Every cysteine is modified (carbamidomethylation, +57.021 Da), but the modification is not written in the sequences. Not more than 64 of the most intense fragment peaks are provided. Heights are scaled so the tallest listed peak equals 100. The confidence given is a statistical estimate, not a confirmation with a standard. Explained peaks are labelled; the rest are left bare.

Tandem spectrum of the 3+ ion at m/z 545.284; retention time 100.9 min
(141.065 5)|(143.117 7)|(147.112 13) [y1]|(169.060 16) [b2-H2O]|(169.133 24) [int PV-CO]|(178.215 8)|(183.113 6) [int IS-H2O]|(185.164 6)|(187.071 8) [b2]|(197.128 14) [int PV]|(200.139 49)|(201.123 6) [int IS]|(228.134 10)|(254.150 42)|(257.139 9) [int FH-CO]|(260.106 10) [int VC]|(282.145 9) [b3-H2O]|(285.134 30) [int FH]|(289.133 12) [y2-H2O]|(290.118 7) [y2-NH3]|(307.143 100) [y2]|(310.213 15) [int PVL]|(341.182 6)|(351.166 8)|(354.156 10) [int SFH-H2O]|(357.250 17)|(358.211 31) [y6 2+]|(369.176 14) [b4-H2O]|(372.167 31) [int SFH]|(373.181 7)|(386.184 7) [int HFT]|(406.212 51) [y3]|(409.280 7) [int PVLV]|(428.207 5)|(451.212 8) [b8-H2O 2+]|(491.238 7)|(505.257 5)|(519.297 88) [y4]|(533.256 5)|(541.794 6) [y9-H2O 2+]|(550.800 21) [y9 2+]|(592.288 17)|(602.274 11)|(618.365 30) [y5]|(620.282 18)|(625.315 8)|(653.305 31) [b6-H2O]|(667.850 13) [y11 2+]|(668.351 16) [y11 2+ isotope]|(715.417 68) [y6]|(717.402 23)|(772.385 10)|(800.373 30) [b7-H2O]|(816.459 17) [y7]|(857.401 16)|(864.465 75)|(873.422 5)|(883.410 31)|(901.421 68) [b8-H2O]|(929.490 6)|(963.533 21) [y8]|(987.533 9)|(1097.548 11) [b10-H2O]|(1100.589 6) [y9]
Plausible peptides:
1. EGISFHFTPVLVCK (prob. 0.99)
Mods: only the fixed ones
Monoisotopic mass: 1632.8334 Da
Backbone bonds with an ion: 11 of 13
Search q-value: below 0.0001
Protein: ADP-dependent glucokinase (ADPGK, Q9BRR6)
Species: Homo sapiens
Residues whose order the peaks leave open: E1-G2, S4-F5

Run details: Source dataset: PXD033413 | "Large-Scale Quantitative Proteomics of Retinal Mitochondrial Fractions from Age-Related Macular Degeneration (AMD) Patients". The biological material was derived from Homo sapiens. Cleavage enzyme: trypsin. Mass spectrometer used: Orbitrap Fusion Lumos.